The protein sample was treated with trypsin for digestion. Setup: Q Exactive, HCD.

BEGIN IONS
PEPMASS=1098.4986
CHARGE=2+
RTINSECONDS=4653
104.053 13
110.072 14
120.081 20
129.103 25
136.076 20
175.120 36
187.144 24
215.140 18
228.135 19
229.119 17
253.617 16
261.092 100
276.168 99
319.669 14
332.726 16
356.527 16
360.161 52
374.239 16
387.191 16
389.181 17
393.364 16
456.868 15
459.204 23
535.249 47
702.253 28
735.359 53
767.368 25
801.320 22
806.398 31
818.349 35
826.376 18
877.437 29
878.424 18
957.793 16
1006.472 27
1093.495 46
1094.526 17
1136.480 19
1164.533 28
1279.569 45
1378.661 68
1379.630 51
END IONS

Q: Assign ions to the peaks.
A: y1 = 175.120; y2 = 276.168; y5 = 535.249; y7 = 735.359; y8 = 806.398; y9 = 877.437; y10 = 1006.472; y11 = 1093.495; y12 = 1164.533; y13 = 1279.569; y14 = 1378.661; b2 = 261.092; b3 = 360.161; b7 = 818.349; b6-NH3 = 702.253; b7-NH3 = 801.320; internal-EV = 229.119; internal-VMNN = 459.204; imm. M = 104.053

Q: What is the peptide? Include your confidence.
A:
#1 MEVMNNVVDASEAASLSGDTR - 0.99

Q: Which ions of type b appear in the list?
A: b2, b3 and b7.

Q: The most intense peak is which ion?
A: The peak at m/z 261.092 is the ion b2, which here means the first 2 residues (ME), charge 1+.

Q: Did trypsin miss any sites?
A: Zero.